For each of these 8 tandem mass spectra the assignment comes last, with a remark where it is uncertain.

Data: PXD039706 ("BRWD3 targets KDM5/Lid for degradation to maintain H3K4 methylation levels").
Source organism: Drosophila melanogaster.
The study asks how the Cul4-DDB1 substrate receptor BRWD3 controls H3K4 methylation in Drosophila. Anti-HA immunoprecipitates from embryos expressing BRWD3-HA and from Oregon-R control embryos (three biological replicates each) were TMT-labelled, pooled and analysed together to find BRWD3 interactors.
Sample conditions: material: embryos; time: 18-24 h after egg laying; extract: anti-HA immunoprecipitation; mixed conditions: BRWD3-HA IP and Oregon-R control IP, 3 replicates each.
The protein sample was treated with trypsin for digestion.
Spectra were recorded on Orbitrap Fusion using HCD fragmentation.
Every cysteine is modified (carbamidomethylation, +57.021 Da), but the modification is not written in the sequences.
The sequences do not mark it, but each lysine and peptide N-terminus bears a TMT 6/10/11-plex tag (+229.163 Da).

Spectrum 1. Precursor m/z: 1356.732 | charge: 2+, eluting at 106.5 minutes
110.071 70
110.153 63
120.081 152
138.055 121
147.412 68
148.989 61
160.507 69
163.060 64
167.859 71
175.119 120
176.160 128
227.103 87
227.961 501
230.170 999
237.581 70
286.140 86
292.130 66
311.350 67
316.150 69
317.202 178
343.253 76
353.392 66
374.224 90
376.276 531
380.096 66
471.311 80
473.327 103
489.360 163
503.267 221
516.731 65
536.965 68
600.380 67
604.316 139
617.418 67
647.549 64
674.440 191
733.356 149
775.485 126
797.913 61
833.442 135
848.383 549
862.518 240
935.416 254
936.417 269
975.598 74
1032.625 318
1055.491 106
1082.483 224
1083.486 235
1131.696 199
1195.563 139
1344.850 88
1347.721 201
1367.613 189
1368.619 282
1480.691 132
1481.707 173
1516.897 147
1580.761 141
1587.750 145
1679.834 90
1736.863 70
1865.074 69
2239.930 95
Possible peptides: {"SGETEDSFIGDLVVGLSTGQIK picked at isotope +2": "99%"}
Modifications: only the fixed ones | Monoisotopic mass: 2709.4478 Da | Explained intensity: 62% | Bonds covered: 20 of 21 | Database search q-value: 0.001
Peak labels: [(120.081, "Imm-F"), (230.170, "whole tag"), (286.140, "internal IGD"), (317.202, "b1"), (374.224, "b2"), (376.276, "y1"), (489.360, "y2"), (503.267, "b3"), (604.316, "b4"), (617.418, "y3"), (674.440, "y4"), (733.356, "b5"), (775.485, "y5"), (848.383, "b6"), (862.518, "y6"), (935.416, "b7"), (936.417, "b7 isotope"), (975.598, "y7"), (1032.625, "y8"), (1082.483, "b8"), (1083.486, "b8 isotope"), (1131.696, "y9"), (1195.563, "b9"), (1367.613, "b11"), (1368.619, "b11 isotope"), (1480.691, "b12")]

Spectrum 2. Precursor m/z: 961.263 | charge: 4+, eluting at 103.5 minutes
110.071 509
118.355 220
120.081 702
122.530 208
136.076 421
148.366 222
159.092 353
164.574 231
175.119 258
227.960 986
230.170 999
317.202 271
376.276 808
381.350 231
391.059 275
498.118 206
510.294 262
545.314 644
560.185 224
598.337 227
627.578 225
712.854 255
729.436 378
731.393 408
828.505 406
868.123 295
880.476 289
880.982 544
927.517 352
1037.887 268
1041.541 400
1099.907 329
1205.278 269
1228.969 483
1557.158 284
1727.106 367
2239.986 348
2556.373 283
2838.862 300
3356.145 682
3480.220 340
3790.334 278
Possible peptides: {"SVEWPVVVDLFFYRDPEEAEKEEAAAK picked at isotope +1": "60%"}
Peak labels: [(120.081, "Imm-F"), (136.076, "Imm-Y"), (159.092, "Imm-W"), (230.170, "whole tag"), (317.202, "b1"), (376.276, "y1"), (510.294, "internal PVVVD"), (545.314, "b3"), (731.393, "b4"), (880.476, "y12^2+"), (880.982, "y12^2+ isotope"), (927.517, "b6"), (1041.541, "b15^2+")]

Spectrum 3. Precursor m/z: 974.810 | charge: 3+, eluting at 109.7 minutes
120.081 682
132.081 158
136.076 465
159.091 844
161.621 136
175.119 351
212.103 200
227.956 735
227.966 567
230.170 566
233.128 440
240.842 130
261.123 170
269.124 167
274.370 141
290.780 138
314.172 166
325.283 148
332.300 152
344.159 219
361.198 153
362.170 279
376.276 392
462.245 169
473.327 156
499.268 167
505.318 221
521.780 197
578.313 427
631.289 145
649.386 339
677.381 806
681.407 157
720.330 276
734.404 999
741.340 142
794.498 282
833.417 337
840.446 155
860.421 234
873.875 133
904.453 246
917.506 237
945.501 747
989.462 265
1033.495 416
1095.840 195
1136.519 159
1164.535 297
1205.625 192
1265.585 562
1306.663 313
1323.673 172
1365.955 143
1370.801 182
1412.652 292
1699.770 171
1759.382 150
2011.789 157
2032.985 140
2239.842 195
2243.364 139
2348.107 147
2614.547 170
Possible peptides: {"SFNVGPNPYTW(+15.99)FTMEALEETWR picked at isotope +2": "90%"}
Modifications: oxidation on W11 | Monoisotopic mass: 2919.3741 Da | Explained intensity: 62% | Bonds covered: 16 of 21
Peak labels: [(120.081, "Imm-F"), (136.076, "Imm-Y"), (159.091, "Imm-W"), (175.119, "y1"), (212.103, "internal PN"), (230.170, "whole tag"), (233.128, "internal PY-28"), (261.123, "internal PY"), (269.124, "internal GPN"), (314.172, "internal EAL"), (344.159, "internal PYT-18"), (361.198, "y2"), (362.170, "internal PYT"), (462.245, "y3"), (578.313, "b3"), (649.386, "a4"), (677.381, "b4"), (720.330, "y5"), (734.404, "b5"), (833.417, "y6"), (904.453, "y7"), (917.506, "a7"), (945.501, "b7"), (1033.495, "y8"), (1164.535, "y9"), (1205.625, "b9"), (1265.585, "y10"), (1306.663, "b10"), (1412.652, "y11")]

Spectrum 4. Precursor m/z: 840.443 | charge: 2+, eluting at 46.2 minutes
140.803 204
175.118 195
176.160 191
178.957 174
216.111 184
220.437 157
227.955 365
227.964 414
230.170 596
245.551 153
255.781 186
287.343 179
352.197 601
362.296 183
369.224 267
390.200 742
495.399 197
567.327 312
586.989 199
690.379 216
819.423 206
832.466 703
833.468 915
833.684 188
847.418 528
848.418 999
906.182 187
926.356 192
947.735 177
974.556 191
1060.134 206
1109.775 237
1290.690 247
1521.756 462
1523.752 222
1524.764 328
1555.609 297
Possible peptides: {"CLSQEPPAPTPPR picked at isotope +1": "80%"}
Peak labels: [(175.118, "y1"), (230.170, "whole tag"), (352.197, "y3-17"), (369.224, "y3"), (390.200, "b1"), (567.327, "y5"), (819.423, "a5"), (832.466, "y8"), (833.468, "y8 isotope"), (847.418, "b5"), (848.418, "b5 isotope")]

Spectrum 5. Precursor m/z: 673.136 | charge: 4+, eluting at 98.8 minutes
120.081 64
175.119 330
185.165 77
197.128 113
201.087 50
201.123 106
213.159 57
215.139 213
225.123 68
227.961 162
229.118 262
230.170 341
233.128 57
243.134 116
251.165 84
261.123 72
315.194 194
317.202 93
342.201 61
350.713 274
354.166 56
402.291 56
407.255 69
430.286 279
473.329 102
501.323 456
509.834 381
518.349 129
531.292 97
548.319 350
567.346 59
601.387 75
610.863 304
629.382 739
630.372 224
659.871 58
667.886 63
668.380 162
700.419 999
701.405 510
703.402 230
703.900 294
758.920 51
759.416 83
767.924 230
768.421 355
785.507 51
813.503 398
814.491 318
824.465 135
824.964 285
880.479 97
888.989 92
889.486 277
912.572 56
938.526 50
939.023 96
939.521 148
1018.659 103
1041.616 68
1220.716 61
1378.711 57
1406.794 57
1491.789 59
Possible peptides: {"SIAQALVELEAN(+0.98)SDLKPYLR": "55%", "SIAQALVELEANSDLKPYLR picked at isotope +1": "40%"}
Peak labels for the leading candidate: [(175.119, "y1"), (185.165, "internal LV-28"), (201.087, "internal EA"), (201.123, "internal VE-28"), (213.159, "internal LV"), (215.139, "internal EL-28"), (225.123, "internal EL-18"), (229.118, "internal VE"), (230.170, "whole tag"), (233.128, "internal PY-28"), (243.134, "internal EL"), (261.123, "internal PY"), (317.202, "b1"), (342.201, "internal LVE"), (402.291, "a2"), (430.286, "b2"), (473.329, "a3"), (501.323, "b3"), (509.834, "y6^2+"), (531.292, "y4-17"), (548.319, "y4"), (567.346, "y7^2+"), (601.387, "a4"), (610.863, "y8^2+"), (629.382, "b4"), (668.380, "y9^2+"), (700.419, "b5"), (703.900, "y10^2+"), (759.416, "y11-18^2+"), (768.421, "y11^2+"), (785.507, "a6"), (813.503, "b6"), (824.964, "y12^2+"), (880.479, "y13-18^2+"), (889.486, "y13^2+"), (912.572, "b7"), (939.023, "y14^2+"), (939.521, "y14^2+ isotope"), (1018.659, "y6"), (1041.616, "b8"), (1220.716, "y8"), (1406.794, "y10")]

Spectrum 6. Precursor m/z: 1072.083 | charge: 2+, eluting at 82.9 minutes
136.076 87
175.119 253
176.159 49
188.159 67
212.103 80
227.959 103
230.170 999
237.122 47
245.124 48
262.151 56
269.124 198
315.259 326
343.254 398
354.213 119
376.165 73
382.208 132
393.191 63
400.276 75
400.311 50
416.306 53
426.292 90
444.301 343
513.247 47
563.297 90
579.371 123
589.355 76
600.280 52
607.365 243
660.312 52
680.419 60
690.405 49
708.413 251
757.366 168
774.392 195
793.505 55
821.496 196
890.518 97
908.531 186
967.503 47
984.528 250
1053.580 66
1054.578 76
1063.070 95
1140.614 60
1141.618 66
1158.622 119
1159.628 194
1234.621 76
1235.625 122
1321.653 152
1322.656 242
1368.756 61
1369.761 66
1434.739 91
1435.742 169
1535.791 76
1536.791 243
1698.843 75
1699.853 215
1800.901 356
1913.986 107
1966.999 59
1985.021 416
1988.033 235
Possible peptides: {"LTYTLSYSPLPNGIMSR picked at isotope +1": "99%"}
Modifications: only the fixed ones | Monoisotopic mass: 2141.1394 Da | Explained intensity: 82% | Bonds covered: 12 of 16 | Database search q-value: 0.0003
Peak labels: [(136.076, "Imm-Y"), (175.119, "y1"), (212.103, "internal PN"), (230.170, "whole tag"), (245.124, "y2-17"), (262.151, "y2"), (269.124, "internal PNG"), (315.259, "a1"), (343.254, "b1"), (376.165, "y3-17"), (382.208, "internal LPNG"), (393.191, "y3"), (416.306, "a2"), (426.292, "b2-18"), (444.301, "b2"), (513.247, "internal PNGIM"), (563.297, "y5"), (579.371, "a3"), (589.355, "b3-18"), (600.280, "internal PNGIMS"), (607.365, "b3"), (660.312, "y6-17"), (680.419, "a4"), (690.405, "b4-18"), (708.413, "b4"), (757.366, "y7-17"), (774.392, "y7"), (793.505, "a5"), (821.496, "b5"), (890.518, "b6-18"), (908.531, "b6"), (967.503, "y9-17"), (984.528, "y9"), (1053.580, "b7-18"), (1054.578, "b7-18 isotope"), (1063.070, "prec-17^2+"), (1140.614, "b8-18"), (1141.618, "b8-18 isotope"), (1158.622, "b8"), (1159.628, "b8 isotope"), (1234.621, "y11"), (1235.625, "y11 isotope"), (1321.653, "y12"), (1322.656, "y12 isotope"), (1368.756, "b10"), (1369.761, "b10 isotope"), (1434.739, "y13"), (1435.742, "y13 isotope"), (1535.791, "y14"), (1536.791, "y14 isotope"), (1698.843, "y15"), (1699.853, "y15 isotope")]

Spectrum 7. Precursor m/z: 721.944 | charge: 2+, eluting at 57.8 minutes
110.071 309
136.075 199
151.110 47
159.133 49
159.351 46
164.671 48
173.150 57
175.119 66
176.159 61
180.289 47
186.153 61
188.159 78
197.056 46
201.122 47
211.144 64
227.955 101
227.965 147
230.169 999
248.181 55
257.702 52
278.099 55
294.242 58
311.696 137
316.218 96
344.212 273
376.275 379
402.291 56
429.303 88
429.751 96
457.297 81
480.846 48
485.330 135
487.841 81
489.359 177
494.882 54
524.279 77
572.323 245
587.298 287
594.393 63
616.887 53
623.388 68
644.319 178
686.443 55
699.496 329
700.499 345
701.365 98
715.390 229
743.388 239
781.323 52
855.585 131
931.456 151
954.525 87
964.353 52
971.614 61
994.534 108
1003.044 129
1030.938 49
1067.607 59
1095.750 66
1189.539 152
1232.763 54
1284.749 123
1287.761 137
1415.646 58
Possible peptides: {"GGQDGVPILK picked at isotope +1": "99%"}
Modifications: only the fixed ones | Monoisotopic mass: 1440.8706 Da | Explained intensity: 45% | Bonds covered: 6 of 9 | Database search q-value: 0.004
Peak labels: [(230.169, "whole tag"), (316.218, "a2"), (344.212, "b2"), (376.275, "y1"), (489.359, "y2"), (587.298, "b4"), (644.319, "b5"), (699.496, "y4"), (700.499, "y4 isotope"), (715.390, "a6"), (743.388, "b6"), (855.585, "y6")]

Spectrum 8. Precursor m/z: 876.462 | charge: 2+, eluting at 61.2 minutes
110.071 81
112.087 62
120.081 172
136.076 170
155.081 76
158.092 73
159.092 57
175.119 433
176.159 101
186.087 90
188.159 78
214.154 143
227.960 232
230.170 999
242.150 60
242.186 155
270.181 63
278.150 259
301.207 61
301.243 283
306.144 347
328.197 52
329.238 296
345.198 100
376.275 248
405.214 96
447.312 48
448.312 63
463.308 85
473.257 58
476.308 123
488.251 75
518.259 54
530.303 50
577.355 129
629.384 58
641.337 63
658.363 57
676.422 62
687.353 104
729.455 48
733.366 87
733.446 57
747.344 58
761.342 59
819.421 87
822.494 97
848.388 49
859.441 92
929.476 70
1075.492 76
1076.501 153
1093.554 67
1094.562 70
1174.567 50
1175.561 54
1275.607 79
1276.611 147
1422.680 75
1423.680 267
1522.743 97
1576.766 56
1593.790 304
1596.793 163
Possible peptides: {"VFTVGCAEQGQLGR picked at isotope +1": "99%"}
Modifications: only the fixed ones | Monoisotopic mass: 1749.9035 Da | Explained intensity: 50% | Bonds covered: 8 of 13 | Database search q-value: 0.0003
Peak labels: [(112.087, "Imm-R-17"), (120.081, "Imm-F"), (158.092, "y1-17"), (175.119, "y1"), (230.170, "whole tag"), (301.243, "a1"), (328.197, "y3-17"), (329.238, "b1"), (405.214, "internal FTVG"), (448.312, "a2"), (476.308, "b2"), (530.303, "y5"), (577.355, "b3"), (641.337, "y6-17"), (658.363, "y6"), (676.422, "b4"), (733.446, "b5"), (1075.492, "y10"), (1076.501, "y10 isotope"), (1093.554, "b8"), (1094.562, "b8 isotope"), (1174.567, "y11"), (1175.561, "y11 isotope"), (1275.607, "y12"), (1276.611, "y12 isotope"), (1422.680, "y13"), (1423.680, "y13 isotope")]